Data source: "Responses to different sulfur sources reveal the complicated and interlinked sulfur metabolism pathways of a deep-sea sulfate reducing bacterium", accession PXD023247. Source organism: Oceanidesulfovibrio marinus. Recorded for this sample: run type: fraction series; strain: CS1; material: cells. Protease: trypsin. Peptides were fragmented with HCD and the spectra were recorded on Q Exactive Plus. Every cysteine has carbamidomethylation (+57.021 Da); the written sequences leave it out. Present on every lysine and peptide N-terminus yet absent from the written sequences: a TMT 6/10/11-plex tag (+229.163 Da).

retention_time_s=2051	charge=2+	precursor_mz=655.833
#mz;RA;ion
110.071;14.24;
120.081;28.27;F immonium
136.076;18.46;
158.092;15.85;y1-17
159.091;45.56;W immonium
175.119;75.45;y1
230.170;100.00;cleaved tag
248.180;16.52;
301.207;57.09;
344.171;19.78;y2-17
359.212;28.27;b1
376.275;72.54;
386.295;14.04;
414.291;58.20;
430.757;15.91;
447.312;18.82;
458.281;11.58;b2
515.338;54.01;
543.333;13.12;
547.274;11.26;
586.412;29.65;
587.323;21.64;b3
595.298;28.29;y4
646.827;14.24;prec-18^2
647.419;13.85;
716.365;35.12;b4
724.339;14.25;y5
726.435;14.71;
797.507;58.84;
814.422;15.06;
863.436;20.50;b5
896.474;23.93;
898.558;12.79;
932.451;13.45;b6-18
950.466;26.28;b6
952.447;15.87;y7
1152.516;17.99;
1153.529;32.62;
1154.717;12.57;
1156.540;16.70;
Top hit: EVEEFSWR (confidence 0.99)
PTMs: only the fixed ones
Calculated mass: 1309.6506 Da
Share of listed intensity explained: 46%
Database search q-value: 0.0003
Observed mass: 1309.651 Da